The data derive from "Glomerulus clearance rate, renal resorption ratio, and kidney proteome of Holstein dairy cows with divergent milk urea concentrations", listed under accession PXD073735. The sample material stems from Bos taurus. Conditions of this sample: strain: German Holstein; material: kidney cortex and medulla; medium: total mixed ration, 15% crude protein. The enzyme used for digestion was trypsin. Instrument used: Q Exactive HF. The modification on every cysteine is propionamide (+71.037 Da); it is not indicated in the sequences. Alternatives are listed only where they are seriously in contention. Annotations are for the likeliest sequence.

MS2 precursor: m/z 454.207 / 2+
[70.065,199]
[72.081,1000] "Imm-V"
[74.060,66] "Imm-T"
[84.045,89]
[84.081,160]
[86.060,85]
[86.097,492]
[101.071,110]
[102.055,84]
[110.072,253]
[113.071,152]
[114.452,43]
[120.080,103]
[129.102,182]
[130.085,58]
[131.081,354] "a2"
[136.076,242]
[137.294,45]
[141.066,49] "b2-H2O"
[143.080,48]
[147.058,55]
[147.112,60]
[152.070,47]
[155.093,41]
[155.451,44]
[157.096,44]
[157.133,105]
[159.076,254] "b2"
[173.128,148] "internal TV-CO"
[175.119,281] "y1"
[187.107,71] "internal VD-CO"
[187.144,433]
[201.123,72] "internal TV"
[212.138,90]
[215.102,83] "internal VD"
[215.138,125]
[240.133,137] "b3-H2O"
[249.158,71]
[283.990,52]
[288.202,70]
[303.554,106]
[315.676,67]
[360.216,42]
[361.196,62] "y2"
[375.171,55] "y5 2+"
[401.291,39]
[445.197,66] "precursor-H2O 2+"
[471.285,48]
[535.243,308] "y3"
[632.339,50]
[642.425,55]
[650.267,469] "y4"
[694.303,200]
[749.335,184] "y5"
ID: GTVDCWR
Match confidence: 99%
Molecular formula: C38H58N12O12S | Explained intensity: 47% | Bond coverage: 5 of 6 | Measured neutral mass: 906.399 Da